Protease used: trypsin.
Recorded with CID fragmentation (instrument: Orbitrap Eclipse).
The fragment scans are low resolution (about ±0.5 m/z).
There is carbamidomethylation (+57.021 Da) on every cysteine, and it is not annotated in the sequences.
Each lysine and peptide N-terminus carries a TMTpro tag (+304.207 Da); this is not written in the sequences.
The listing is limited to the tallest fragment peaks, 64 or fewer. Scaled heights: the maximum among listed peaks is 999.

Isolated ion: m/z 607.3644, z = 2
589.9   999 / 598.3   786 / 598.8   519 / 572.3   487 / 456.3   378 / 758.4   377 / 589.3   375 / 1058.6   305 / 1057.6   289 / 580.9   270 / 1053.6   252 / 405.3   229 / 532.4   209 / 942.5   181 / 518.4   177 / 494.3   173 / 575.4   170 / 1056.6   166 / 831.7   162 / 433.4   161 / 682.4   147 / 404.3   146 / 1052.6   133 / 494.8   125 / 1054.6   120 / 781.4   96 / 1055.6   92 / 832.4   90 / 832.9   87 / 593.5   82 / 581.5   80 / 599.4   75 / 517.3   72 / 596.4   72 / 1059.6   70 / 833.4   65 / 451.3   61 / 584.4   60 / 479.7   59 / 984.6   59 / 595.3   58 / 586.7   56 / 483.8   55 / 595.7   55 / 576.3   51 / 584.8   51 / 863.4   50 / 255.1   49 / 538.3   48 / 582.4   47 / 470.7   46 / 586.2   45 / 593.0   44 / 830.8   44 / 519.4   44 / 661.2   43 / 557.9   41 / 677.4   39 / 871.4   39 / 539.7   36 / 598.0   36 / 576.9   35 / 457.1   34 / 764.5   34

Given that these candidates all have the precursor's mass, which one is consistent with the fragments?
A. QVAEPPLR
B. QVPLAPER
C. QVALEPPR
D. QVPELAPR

Final answer: D, QVPELAPR. The b and y ion matches total 4 for A, 4 for B, 5 for C and 8 for D.

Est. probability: 95%
Peaks accounted for: {"parent-H2O²⁺": 598.3, "y4": 456.3, "b4": 758.4, "a1": 405.3, "b2": 532.4, "b6": 942.5, "b1": 433.4, "y6": 682.4, "y7": 781.4, "y2-NH3": 255.1, "b5": 871.4, "y7-NH3": 764.5}